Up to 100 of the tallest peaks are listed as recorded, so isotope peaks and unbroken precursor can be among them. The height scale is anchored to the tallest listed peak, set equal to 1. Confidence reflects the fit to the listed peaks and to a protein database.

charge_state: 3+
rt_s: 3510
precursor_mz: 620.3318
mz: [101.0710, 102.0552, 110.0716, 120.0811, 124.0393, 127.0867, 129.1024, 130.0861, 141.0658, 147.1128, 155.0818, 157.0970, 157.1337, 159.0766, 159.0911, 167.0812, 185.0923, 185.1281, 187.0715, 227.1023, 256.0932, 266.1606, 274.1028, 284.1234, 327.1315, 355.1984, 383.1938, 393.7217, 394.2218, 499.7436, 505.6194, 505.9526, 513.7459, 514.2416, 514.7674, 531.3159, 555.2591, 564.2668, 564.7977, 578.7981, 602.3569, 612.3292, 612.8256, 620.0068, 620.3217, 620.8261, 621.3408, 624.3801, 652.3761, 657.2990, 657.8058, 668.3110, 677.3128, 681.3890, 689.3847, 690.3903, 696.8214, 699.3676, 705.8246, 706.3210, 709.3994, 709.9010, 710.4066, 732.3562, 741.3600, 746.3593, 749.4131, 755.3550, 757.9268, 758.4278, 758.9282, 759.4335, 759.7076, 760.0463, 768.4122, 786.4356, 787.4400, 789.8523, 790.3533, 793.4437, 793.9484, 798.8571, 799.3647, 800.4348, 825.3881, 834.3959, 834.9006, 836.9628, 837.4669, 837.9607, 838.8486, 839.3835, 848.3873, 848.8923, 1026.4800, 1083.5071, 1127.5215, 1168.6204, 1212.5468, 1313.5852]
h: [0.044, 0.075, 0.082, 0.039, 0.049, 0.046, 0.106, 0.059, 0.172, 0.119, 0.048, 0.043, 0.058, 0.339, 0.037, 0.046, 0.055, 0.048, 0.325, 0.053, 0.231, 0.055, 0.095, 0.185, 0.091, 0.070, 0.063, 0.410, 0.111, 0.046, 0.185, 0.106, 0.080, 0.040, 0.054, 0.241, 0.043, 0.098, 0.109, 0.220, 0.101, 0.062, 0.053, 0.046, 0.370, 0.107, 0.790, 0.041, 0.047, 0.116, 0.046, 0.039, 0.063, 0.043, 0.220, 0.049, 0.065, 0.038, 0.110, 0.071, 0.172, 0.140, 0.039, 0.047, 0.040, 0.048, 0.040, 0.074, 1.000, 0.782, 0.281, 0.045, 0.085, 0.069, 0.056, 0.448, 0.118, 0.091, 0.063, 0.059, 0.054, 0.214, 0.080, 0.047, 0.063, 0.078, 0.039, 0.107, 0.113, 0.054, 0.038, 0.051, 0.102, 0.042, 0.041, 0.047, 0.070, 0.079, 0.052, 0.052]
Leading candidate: DASAPGGPPERTVAPALPR
Confidence in the match: high, 90%
PTMs: none
Molecular formula: C80H131N25O26
Theoretical neutral mass: 1857.9697 Da
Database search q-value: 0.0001
Measured neutral mass: 1857.974 Da
Residues the ladder does not order: D1-A2, P8-V13, A14-R19
Peak assignments:
757.9268	y15(2+)
758.4278	y15(2+) isotope
159.0766	a2
187.0715	b2
758.9282	y15(2+) 2nd isotope
256.0932	b3-18
709.3994	y14(2+)
709.9010	y14(2+) isotope
837.4669	y17(2+) isotope
836.9628	y17(2+)
274.1028	b3
327.1315	b4-18
102.0552	immonium E
793.4437	y16(2+)
793.9484	y16(2+) isotope
652.3761	y12(2+)
759.4335	y15(2+) 3rd isotope
624.3801	y6
749.4131	y15-17(2+)
710.4066	y14(2+) 2nd isotope

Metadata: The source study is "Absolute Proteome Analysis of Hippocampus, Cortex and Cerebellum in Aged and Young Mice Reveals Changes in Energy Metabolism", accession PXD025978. The sample is from Mus musculus. Sample conditions: strain: C57BL/10J; extract: SDS lysate, MED FASP LysC and trypsin digest. Cleavage enzyme: trypsin. Instrument: Q Exactive HF, HCD.